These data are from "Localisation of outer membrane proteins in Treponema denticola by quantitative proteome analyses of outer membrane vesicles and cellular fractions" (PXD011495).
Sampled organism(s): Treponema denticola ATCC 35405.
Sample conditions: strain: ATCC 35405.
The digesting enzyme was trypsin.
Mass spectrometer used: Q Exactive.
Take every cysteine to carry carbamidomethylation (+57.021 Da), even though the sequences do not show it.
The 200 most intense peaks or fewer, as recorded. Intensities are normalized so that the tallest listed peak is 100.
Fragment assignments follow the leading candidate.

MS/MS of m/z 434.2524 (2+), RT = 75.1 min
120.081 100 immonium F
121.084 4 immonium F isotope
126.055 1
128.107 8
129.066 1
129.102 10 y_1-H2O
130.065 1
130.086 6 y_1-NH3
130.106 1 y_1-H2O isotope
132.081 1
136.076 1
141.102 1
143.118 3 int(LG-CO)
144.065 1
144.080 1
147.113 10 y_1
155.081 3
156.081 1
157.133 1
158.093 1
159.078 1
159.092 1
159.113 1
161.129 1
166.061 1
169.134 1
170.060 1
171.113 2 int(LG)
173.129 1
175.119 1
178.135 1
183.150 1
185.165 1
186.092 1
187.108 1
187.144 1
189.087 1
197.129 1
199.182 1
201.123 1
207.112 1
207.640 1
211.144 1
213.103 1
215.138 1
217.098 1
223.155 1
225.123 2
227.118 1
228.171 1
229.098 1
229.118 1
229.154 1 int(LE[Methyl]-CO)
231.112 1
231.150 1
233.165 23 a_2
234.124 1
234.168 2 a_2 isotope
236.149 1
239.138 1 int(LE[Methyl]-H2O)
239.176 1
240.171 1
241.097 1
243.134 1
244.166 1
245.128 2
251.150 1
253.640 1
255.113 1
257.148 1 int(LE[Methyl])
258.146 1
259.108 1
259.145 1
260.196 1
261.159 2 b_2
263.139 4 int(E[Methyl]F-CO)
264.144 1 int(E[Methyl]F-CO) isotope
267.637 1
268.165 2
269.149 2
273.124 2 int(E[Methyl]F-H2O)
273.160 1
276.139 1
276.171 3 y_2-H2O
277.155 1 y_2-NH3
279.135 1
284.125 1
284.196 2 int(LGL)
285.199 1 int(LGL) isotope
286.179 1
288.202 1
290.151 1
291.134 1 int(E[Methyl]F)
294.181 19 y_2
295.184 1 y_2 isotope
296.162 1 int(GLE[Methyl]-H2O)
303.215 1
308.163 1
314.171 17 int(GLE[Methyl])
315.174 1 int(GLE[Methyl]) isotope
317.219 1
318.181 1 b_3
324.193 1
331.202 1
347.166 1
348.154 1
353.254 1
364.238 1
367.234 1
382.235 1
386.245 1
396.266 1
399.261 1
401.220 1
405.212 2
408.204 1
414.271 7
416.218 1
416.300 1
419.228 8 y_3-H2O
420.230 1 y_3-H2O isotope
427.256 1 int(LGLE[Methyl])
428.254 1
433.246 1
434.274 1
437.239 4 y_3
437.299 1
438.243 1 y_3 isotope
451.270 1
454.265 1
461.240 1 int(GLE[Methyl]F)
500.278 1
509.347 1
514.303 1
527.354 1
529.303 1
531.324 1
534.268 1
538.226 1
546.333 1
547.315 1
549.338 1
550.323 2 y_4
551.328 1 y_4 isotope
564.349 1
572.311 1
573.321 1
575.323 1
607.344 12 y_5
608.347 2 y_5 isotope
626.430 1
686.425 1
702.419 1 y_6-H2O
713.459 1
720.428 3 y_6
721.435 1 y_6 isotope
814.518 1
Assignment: FLGLE[Methyl]FK
Est. probability: 90%
Other possibilities: none close
Modified residues: methylation on E5
Theoretical neutral mass: 866.4902 Da
Precursor error: +0.1 ppm
Matched intensity: 78%
Cleavages seen: 6 of 6
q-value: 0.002
Organism: Treponema denticola
Measured neutral mass: 866.490 Da